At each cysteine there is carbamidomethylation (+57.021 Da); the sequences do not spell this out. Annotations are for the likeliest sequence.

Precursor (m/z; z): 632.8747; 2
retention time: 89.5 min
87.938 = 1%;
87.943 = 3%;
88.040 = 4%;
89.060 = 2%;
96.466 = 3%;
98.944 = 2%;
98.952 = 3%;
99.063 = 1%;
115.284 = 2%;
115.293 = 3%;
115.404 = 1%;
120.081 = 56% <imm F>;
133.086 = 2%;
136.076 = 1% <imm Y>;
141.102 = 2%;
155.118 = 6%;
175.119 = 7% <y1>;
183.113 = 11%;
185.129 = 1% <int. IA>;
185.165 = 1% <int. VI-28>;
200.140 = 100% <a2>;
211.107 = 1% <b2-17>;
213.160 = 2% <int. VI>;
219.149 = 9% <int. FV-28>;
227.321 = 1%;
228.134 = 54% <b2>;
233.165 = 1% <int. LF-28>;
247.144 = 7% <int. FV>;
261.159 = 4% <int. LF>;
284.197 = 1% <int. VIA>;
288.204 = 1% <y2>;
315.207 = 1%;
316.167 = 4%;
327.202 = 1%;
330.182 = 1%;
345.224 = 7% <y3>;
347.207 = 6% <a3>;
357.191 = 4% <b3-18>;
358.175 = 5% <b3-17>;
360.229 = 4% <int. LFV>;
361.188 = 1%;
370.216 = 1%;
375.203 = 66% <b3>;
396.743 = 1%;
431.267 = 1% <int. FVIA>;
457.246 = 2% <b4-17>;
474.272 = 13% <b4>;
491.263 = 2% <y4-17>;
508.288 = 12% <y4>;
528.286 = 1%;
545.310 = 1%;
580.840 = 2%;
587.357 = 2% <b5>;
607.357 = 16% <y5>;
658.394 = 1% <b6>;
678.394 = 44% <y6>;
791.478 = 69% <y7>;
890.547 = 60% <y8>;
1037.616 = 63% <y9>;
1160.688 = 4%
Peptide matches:
  NLFVIAVYGIR, probability 0.99
Matched intensity: 90%
Bond coverage: 9 of 10
Neutral mass: 1263.735 Da

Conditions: The study's record names Caenorhabditis briggsae and Pristionchus pacificus. Conditions of this sample: material: whole animals (gravid adults); genotype: wild type; treatment: IgG control (rabbit IgG); time: adult; extract: immunoprecipitation. Digested with trypsin. Acquisition details: instrument Q Exactive Plus, fragmentation HCD.